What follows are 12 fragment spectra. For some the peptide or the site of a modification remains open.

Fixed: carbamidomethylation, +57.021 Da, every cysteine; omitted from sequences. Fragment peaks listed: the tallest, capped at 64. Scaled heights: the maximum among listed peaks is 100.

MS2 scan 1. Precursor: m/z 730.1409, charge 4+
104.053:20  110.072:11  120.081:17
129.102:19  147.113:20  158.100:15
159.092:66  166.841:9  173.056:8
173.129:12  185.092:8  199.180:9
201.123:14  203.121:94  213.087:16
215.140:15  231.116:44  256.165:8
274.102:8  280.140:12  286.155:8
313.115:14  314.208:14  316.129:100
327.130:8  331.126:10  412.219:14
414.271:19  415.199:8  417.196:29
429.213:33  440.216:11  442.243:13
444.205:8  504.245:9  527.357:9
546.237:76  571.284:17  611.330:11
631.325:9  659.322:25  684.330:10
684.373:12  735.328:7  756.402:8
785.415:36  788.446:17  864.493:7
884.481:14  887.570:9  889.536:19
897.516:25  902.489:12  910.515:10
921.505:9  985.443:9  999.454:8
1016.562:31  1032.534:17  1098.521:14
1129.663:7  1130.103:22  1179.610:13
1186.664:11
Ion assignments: 147.113 [y1 +K], 442.243 [y4 +GHT], 571.284 [y5 +E], 684.373 [y6 +L], 785.415 [y7 +T], 884.481 [y8 +V], 788.446 [y14++], 910.515 [y16++ +ML], 1130.103 [y21++], 1186.664 [y22++ +I], 231.116 [b2 +MV], 417.196 [b3 +W], 546.237 [b4 +E], 659.322 [b5 +I], 985.443 [b9], 1098.521 [b10 +L], 129.102 [y1-H2O], 203.121 [a2], 631.325 [a5], 173.056 [int. DG], 173.129 [int. VT-CO], 185.092 [int. PD-CO], 201.123 [int. VT], 213.087 [int. PD], 215.140 [int. TL], 286.155 [int. VW], 314.208 [int. VTL], 316.129 [int. WE], 327.130 [int. PDGG], 415.199 [int. VWE], 429.213 [int. WEI], 440.216 [int. PDGGL], 104.053 [imm(M)], 110.072 [imm(H)], 159.092 [imm(W)]
Likeliest peptide: MVWEIPDGGLMLPLREPVVTLEGHTK
ID confidence: very strong, 99%
PTMs: none
Error: +3.5 ppm

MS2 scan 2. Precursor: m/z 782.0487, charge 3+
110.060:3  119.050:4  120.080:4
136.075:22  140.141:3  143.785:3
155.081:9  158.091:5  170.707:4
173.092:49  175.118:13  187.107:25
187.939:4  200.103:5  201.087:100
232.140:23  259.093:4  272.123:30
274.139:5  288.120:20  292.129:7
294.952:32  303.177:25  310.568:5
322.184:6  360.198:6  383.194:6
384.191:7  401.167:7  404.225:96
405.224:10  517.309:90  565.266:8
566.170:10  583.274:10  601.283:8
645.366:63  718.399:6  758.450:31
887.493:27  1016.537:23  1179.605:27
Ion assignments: 175.118 [y1 +R], 232.140 [y2 +G], 303.177 [y3 +A], 404.225 [y4 +T], 517.309 [y5 +I], 645.366 [y6 +Q], 758.450 [y7 +L], 887.493 [y8 +E], 1016.537 [y9 +E], 1179.605 [y10 +Y], 158.091 [y1-NH3], 155.081 [int. TA-H2O], 173.092 [int. TA], 201.087 [int. AE], 259.093 [int. EE], 288.120 [int. AES], 292.129 [int. YQ], 136.075 [imm(Y)]
Likeliest peptide: [+42.0106]-EAESWYQTKYEELQITAGR
ID confidence: moderate, 80%
Also possible: EAESWYQTK[+42.0106]YEELQITAGR (very weak, 10%)
Localization is not certain.

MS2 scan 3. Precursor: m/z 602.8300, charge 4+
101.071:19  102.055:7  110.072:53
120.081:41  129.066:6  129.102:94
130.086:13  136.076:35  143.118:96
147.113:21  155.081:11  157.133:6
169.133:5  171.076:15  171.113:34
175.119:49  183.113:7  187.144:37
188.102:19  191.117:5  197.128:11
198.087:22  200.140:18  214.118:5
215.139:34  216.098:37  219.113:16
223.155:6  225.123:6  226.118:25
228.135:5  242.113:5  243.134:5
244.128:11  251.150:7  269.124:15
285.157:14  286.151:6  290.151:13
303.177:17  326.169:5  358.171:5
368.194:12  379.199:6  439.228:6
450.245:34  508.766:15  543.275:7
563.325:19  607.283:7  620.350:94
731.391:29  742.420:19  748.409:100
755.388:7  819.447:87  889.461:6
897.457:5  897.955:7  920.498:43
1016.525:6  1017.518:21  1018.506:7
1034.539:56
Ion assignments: 175.119 [y1 +R], 303.177 [y2 +Q], 450.245 [y3 +F], 563.325 [y4 +L], 620.350 [y5 +G], 748.409 [y6 +Q], 819.447 [y7 +A], 920.498 [y8 +T], 1034.539 [y9 +N], 286.151 [y2-NH3], 1016.525 [y9-H2O], 1017.518 [y9-NH3], 508.766 [y9-H2O++], 143.118 [int. AV-CO], 171.113 [int. AV], 188.102 [int. NT-CO], 198.087 [int. NT-H2O], 200.140 [int. KA], 214.118 [int. VN], 216.098 [int. NT], 228.135 [int. VQ], 285.157 [int. AVN], 358.171 [int. TAQG], 101.071 [imm(Q)], 102.055 [imm(E)], 120.081 [imm(F)]
Likeliest peptide: [+42.0106]-FFVVKGEVQKAVNTAQGLFQR
ID confidence: strong, 90%
PTMs: acetylation on the N-terminus
Error: -4.3 ppm

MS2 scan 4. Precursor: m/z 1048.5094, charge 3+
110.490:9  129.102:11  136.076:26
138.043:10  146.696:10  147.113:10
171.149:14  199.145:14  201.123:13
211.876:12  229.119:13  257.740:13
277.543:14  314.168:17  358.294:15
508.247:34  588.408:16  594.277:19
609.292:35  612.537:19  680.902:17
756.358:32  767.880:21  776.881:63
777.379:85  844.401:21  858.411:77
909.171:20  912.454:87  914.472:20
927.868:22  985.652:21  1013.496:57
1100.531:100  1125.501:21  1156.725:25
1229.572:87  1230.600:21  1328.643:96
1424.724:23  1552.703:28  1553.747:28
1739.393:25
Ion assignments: 147.113 [y1 +K], 508.247 [y4 +TME], 609.292 [y5 +T], 756.358 [y6 +F], 912.454 [y8 +GV], 1013.496 [y9 +T], 1100.531 [y10 +S], 1229.572 [y11 +E], 1328.643 [y12 +V], 1424.724 [b13], 1553.747 [b14 +E], 777.379 [b14++], 129.102 [y1-H2O], 171.149 [int. VV-CO], 199.145 [int. VV], 201.123 [int. VE-CO], 229.119 [int. VE], 136.076 [imm(Y)]
Likeliest peptide: [+42.0106]-RDPSKIKWGDAGAEYVVESTGVFTTMEK
ID confidence: moderate, 80%
Also possible: RDPSKIK[+42.0106]WGDAGAEYVVESTGVFTTMEK (very weak, 5%)
Localization is not certain.

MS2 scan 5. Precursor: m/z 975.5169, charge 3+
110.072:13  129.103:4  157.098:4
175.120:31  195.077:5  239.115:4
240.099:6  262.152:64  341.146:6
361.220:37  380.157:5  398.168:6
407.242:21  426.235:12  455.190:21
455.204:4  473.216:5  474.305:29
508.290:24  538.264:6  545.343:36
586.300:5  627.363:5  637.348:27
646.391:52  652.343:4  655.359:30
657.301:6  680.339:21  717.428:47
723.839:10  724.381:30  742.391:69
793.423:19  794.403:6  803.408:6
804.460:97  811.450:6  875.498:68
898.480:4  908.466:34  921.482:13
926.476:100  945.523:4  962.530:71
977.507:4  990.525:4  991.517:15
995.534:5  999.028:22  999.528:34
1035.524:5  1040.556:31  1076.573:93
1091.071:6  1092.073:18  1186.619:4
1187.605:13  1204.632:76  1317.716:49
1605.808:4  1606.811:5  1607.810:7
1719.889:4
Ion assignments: 175.120 [y1 +R], 262.152 [y2 +S], 361.220 [y3 +V], 474.305 [y4 +L], 545.343 [y5 +A], 646.391 [y6 +T], 717.428 [y7 +A], 804.460 [y8 +S], 875.498 [y9 +A], 962.530 [y10 +S], 1076.573 [y11 +N], 1204.632 [y12 +Q], 1317.716 [y13 +L], 1186.619 [y12-H2O], 1187.605 [y12-NH3], 1091.071 [y21-H2O++], 945.523 [b9-H2O], 129.103 [int. GV-CO], 157.098 [int. GV], 239.115 [int. HT], 407.242 [int. GVLH], 473.216 [int. HTFS], 110.072 [imm(H)]
Likeliest peptide: TTPRGVLHTFSPSPKLQNSASATALVSR via the M+1 peak
ID confidence: strong, 90%
PTMs: none

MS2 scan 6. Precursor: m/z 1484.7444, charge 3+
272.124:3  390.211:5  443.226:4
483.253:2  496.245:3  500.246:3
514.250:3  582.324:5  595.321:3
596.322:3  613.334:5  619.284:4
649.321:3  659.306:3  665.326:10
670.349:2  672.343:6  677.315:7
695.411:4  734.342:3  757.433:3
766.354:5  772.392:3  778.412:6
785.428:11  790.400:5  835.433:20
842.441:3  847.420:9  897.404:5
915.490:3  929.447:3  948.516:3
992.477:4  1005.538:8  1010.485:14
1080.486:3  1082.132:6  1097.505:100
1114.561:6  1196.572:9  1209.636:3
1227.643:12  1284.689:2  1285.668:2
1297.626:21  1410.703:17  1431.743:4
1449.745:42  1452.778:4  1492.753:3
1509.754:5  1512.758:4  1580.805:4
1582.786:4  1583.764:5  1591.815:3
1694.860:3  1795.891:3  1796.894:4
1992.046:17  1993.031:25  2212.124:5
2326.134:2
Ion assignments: 390.211 [y3 +SQR], 619.284 [y5 +ND], 766.354 [y6 +F], 1097.505 [y9 +PAY], 1196.572 [y10 +V], 1297.626 [y11 +T], 649.321 [y11++], 1410.703 [y12 +I], 1509.754 [y13 +V], 1580.805 [y14 +A], 1080.486 [y9-NH3], 1492.753 [y13-NH3], 1512.758 [b28-H2O++], 272.124 [int. AEA]
Likeliest peptide: [+43.0058]-PEEISSMVLTKMKEIAEAYLGGKVHSAVITVPAYFNDSQR
ID confidence: weak, 60%

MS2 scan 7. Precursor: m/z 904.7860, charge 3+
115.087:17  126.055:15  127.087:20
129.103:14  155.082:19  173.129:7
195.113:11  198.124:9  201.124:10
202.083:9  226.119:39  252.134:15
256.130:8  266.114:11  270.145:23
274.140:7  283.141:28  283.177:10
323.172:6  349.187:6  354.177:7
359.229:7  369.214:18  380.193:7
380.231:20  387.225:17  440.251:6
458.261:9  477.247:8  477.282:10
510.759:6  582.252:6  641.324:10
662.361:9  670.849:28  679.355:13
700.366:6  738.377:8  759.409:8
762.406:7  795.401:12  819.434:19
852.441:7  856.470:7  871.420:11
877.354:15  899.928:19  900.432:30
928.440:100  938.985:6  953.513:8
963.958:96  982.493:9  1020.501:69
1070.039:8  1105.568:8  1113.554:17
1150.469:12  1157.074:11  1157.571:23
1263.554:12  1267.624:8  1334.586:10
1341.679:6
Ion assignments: 349.187 [y3 +SSR], 762.406 [y8], 819.434 [y9 +G], 982.493 [y10 +Y], 1267.624 [y13 +PST], 871.420 [y17++], 899.928 [y18++ +G], 928.440 [y19++ +G], 963.958 [y20++ +A], 1020.501 [y21++ +L], 1070.039 [y22++ +V], 1113.554 [y23++ +S], 1157.074 [y24++ +S], 953.513 [b10-H2O], 202.083 [int. GGS], 256.130 [int. APS], 274.140 [int. SSV], 387.225 [int. ISSV], 900.432 [y18++ M+1], 1157.571 [y24++ M+1]
Likeliest peptide: [+43.0058]-SRISSVLAGGSCRAPSTYGGGLSVSSR
ID confidence: very strong, 99%
PTMs: carbamylation on the N-terminus
Error: -1.8 ppm

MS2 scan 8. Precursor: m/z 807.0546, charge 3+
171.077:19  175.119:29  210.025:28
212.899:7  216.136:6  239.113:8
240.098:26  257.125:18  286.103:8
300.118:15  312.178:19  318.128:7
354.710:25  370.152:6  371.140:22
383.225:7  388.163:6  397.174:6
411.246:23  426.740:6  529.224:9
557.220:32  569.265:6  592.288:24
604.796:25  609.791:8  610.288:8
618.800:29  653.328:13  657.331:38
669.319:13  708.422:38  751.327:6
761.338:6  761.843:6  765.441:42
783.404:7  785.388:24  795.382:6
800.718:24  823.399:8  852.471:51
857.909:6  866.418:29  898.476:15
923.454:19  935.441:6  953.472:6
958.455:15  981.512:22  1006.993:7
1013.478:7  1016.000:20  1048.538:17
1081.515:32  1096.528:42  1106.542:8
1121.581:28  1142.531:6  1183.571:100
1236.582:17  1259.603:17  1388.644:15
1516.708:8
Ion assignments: 175.119 [y1 +R], 312.178 [y2 +H], 411.246 [y3 +V], 708.422 [y6 +PSI], 354.710 [y6++], 765.441 [y7 +G], 383.225 [y7++], 852.471 [y8 +S], 426.740 [y8++], 981.512 [y9 +E], 1096.528 [y10 +D], 1259.603 [y11 +Y], 1388.644 [y12 +E], 1516.708 [y13 +Q], 866.418 [y15++ +SK], 1016.000 [y17++ +WI], 1081.515 [y18++ +M], 257.125 [b2 +QQ], 388.163 [b3 +M], 857.909 [y15-NH3++], 1006.993 [y17-H2O++], 239.113 [b2-H2O], 240.098 [b2-NH3], 370.152 [b3-H2O], 371.140 [b3-NH3], 557.220 [b4-NH3], 669.319 [b5-H2O], 1013.478 [b8-NH3], 1142.531 [b9-NH3], 800.718 [precursor-H2O+++], 216.136 [int. SK], 318.128 [int. MW]
Likeliest peptide: QQMWISKQEYDESGPSIVHR via the M+1 peak
ID confidence: strong, 90%
PTMs: none

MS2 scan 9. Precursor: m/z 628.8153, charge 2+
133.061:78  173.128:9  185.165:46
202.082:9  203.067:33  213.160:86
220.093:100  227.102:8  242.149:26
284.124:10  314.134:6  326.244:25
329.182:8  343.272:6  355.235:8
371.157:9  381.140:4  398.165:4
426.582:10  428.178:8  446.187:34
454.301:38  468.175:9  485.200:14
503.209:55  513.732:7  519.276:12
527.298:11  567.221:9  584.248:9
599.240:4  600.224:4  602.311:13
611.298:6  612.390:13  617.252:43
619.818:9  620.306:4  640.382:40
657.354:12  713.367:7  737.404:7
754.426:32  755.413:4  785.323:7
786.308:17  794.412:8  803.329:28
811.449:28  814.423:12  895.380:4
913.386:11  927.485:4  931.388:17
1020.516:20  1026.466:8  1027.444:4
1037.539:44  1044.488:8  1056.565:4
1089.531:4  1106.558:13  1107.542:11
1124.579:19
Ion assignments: 133.061 [y1 +N], 220.093 [y2 +S], 446.187 [y4 +PE], 503.209 [y5 +G], 617.252 [y6 +N], 803.329 [y7 +W], 931.388 [y8 +Q], 213.160 [b2 +VI], 326.244 [b3 +I], 454.301 [b4 +Q], 640.382 [b5 +W], 754.426 [b6 +N], 811.449 [b7 +G], 1037.539 [b9 +PE], 1124.579 [b10 +S], 202.082 [y2-H2O], 203.067 [y2-NH3], 428.178 [y4-H2O], 485.200 [y5-H2O], 599.240 [y6-H2O], 600.224 [y6-NH3], 785.323 [y7-H2O], 786.308 [y7-NH3], 913.386 [y8-H2O], 1026.466 [y9-H2O], 1027.444 [y9-NH3], 737.404 [b6-NH3], 794.412 [b7-NH3], 1020.516 [b9-NH3], 1106.558 [b10-H2O], 1107.542 [b10-NH3], 185.165 [a2], 612.390 [a5], 619.818 [precursor-H2O++], 620.306 [precursor-NH3++], 227.102 [int. PE], 242.149 [int. IQ], 284.124 [int. GPE], 314.134 [int. PES], 355.235 [int. IIQ], 371.157 [int. GPES], 398.165 [int. NGPE]
Likeliest peptide: VIIQWNGPESN
ID confidence: very strong, 99%
PTMs: none
Error: -2.9 ppm

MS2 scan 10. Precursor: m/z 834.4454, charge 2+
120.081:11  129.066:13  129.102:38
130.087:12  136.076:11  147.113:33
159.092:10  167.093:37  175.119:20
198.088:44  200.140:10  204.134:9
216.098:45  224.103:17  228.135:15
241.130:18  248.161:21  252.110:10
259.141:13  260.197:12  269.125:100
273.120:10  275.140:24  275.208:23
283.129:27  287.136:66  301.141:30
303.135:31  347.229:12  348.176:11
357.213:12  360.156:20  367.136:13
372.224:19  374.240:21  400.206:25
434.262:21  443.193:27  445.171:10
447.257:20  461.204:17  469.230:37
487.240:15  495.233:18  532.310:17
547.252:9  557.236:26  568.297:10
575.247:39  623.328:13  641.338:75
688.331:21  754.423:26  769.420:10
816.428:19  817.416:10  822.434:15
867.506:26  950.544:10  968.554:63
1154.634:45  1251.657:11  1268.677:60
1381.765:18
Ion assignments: 204.134 [y2 +KG], 447.257 [y4 +DK], 641.338 [y6 +HG], 754.423 [y7 +I], 867.506 [y8 +L], 434.262 [y8++], 968.554 [y9 +T], 1154.634 [y10 +W], 1268.677 [y11 +N], 1381.765 [y12 +I], 129.066 [b2 +GA], 216.098 [b3 +S], 287.136 [b4 +A], 623.328 [y6-H2O], 950.544 [y9-H2O], 1251.657 [y11-NH3], 198.088 [b3-H2O], 269.125 [b4-H2O], 259.141 [a4], 200.140 [int. IN-CO], 228.135 [int. IN], 372.224 [int. DKK], 159.092 [imm(W)]
Likeliest peptide: GASAINWTLIHGDKKG
ID confidence: very strong, 99%
PTMs: none
Error: -1.7 ppm

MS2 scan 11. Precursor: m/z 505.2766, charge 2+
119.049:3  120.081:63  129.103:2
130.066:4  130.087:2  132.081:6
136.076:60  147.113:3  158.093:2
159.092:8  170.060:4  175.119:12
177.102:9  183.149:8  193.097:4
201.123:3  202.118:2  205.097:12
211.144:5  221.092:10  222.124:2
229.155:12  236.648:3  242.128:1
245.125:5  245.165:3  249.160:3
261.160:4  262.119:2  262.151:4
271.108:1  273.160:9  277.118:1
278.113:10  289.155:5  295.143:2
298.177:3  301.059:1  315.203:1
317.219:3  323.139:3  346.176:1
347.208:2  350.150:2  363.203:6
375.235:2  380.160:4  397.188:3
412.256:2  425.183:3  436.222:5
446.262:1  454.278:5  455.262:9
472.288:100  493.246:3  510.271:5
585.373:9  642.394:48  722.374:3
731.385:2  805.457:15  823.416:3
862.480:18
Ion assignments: 175.119 [y1 +R], 262.151 [y2 +S], 375.235 [y3 +I], 472.288 [y4 +P], 236.648 [y4++], 585.373 [y5 +L], 642.394 [y6 +G], 805.457 [y7 +Y], 862.480 [y8 +G], 205.097 [b2 +FG], 425.183 [b4 +YG], 158.093 [y1-NH3], 245.125 [y2-NH3], 454.278 [y4-H2O], 455.262 [y4-NH3], 350.150 [b3-H2O], 177.102 [a2], 397.188 [a4], 183.149 [int. LP-CO], 193.097 [int. GY-CO], 201.123 [int. IS], 211.144 [int. LP], 221.092 [int. GY], 278.113 [int. GYG], 298.177 [int. PIS], 120.081 [imm(F)], 136.076 [imm(Y)]
Likeliest peptide: FGYGLPISR
ID confidence: very strong, 99%
PTMs: none
Error: -0.6 ppm

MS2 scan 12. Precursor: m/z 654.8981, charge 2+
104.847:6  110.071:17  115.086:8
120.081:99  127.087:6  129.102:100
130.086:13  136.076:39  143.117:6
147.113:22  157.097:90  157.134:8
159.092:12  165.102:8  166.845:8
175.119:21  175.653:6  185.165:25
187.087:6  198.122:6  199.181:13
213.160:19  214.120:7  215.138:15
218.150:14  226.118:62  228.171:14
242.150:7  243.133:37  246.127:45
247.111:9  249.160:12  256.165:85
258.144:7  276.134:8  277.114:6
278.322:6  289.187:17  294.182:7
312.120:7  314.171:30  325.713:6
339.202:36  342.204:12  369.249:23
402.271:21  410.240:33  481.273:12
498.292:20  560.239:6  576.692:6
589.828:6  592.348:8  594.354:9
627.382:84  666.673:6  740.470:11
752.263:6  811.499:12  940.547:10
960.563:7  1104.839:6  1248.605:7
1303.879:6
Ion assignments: 147.113 [y1 +K], 218.150 [y2 +A], 289.187 [y3 +A], 402.271 [y4 +I], 627.382 [y6 +PQ], 740.470 [y7 +L], 811.499 [y8 +A], 940.547 [y9 +E], 157.097 [b1 +[+43.0058]-L], 256.165 [b2 +V], 369.249 [b3 +L], 498.292 [b4 +E], 130.086 [y1-NH3], 129.102 [a1], 228.171 [a2], 185.165 [int. VL-CO], 198.122 [int. PQ-CO], 213.160 [int. VL], 215.138 [int. LE-CO], 226.118 [int. PQ], 242.150 [int. QI], 243.133 [int. LE], 314.171 [int. LEA], 339.202 [int. LPQ], 342.204 [int. VLE], 410.240 [int. ALPQ], 481.273 [int. PQIAA]
Likeliest peptide: [+43.0058]-LVLEALPQIAAK
ID confidence: very strong, 99%
PTMs: carbamylation on the N-terminus
Error: +0.3 ppm

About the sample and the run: Species of origin: Homo sapiens. Acquired with HCD fragmentation.